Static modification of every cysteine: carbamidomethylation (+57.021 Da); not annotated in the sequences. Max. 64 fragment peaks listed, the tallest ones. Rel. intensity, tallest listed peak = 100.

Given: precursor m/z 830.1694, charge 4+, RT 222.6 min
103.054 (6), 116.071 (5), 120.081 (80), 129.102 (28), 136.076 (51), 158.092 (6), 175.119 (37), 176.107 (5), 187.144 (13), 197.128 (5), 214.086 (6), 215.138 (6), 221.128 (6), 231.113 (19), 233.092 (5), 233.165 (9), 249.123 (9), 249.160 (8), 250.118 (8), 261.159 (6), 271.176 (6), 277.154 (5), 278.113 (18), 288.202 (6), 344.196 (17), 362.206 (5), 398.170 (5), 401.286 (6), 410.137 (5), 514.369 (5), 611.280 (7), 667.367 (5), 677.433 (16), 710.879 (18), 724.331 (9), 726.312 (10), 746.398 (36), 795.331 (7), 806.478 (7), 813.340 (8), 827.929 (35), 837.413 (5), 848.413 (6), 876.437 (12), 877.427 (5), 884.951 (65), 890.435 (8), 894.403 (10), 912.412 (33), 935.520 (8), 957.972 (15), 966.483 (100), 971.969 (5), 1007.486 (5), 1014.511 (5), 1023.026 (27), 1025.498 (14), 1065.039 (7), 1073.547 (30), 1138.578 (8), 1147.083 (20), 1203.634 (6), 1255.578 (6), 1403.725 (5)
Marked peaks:
120.08 imm. F
136.08 imm. Y
158.09 y1-NH3+
175.12 y1+
187.14 internal-TL-CO
197.13 internal-TL-H2O
215.14 internal-TL
221.13 internal-FT-CO
231.11 internal-FT-H2O
233.17 internal-IF-CO
249.12 internal-FT
249.16 internal-LY-CO
250.12 internal-YN-CO
261.16 internal-IF
271.18 y2-NH3+
277.15 internal-LY
278.11 internal-YN
288.20 y2+
344.20 internal-IFT-H2O
362.21 internal-IFT
398.17 b7-H2O++
401.29 y3+
410.14 internal-FM[+15.9949]D
514.37 y4+
611.28 b5+
667.37 y10++
677.43 y5+
710.88 y11++
726.31 b6+
746.40 y12++
795.33 b7-H2O+
806.48 y6+
813.34 b7+
827.93 y13++
848.41 b8-CH4SO+
876.44 y14-NH3++
884.95 y14++
894.40 b8-H2O+
912.41 b8+
935.52 y7+
957.97 y15-NH3++
966.48 y15++
1007.49 b9-H2O+
1014.51 y16-NH3++
1023.03 y16++
1025.50 b9+
1065.04 y17-NH3++
1073.55 y17++
1138.58 y18-NH3++
1147.08 y18++
1203.63 y19++
1403.73 y11-NH3+
Best candidate: STKFM[+15.9949]DSVIFTLYNYASNQREEYLLLR
Confidence: 99%
Mods: oxidation on M5; Elemental formula: C150H229N37O46S; Calculated mass: 3316.6438 Da; Precursor mass error: +1.4 ppm; From protein: Ras GTPase-activating-like protein IQGAP1 (IQGAP1, P46940); Protein positions: 998-1024; Taxon: Homo sapiens; Neutral mass: 3316.648 Da; Residues whose order the peaks leave open: S1-M5, N18-R20

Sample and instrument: Sample origin: Homo sapiens. Sample conditions: material: primary fibroblasts; treatment: untreated control; extract: cytoplasmic fraction; method: LC-MS/MS data-dependent, Q Exactive, label-free. The proteins had been digested by trypsin. Fragmentation method: HCD.